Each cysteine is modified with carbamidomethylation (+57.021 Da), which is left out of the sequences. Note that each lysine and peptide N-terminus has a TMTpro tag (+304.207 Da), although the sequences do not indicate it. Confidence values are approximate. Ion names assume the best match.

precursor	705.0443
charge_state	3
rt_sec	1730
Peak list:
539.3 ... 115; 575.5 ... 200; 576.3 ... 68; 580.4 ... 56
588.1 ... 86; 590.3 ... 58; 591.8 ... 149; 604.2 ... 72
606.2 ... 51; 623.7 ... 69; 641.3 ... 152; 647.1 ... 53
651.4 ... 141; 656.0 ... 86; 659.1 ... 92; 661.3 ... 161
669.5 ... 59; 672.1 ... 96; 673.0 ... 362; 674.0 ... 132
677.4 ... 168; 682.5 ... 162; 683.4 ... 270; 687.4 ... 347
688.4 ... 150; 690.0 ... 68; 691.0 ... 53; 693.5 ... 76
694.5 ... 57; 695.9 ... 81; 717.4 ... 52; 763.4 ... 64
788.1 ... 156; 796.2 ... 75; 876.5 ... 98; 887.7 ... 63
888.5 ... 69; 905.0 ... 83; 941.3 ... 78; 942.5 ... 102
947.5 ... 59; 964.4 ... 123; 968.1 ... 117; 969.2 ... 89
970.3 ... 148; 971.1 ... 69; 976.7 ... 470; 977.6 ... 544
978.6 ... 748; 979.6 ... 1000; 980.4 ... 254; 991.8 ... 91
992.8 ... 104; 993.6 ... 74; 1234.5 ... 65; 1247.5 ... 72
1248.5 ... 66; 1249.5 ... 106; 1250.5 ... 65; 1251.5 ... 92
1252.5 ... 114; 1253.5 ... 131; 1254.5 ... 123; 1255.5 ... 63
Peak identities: 539.3 -> y4; 575.5 -> b5 2+; 717.4 -> b4; 763.4 -> y10 2+; 788.1 -> b9 2+; 796.2 -> y6; 876.5 -> y12 2+; 888.5 -> b11 2+; 964.4 -> y8; 970.3 -> b12 2+
Call: GPEEKPAQESNYR (fairly high)
Modified residues: only the fixed ones
Calculated monoisotopic mass: 2112.1097 Da
Error: +0.7 ppm
Backbone bonds with an ion: 8 of 12
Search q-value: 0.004
Source protein: Sodium-dependent phosphate transporter 2 (SLC20A2, Q08357)
Position in protein: 366-378
Taxon: Homo sapiens
Observed mass: 2112.111 Da
Residues whose order the peaks leave open: P2-E3, P6-A7, Q8-E9, S10-N11

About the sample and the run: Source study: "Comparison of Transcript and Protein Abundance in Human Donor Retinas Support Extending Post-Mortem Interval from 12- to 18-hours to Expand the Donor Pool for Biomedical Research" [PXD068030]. Derived from Homo sapiens. The digest was prepared with trypsin. The instrument in this experiment was Orbitrap Eclipse; ions were fragmented by CID. The fragment scans are low resolution (about ±0.5 m/z).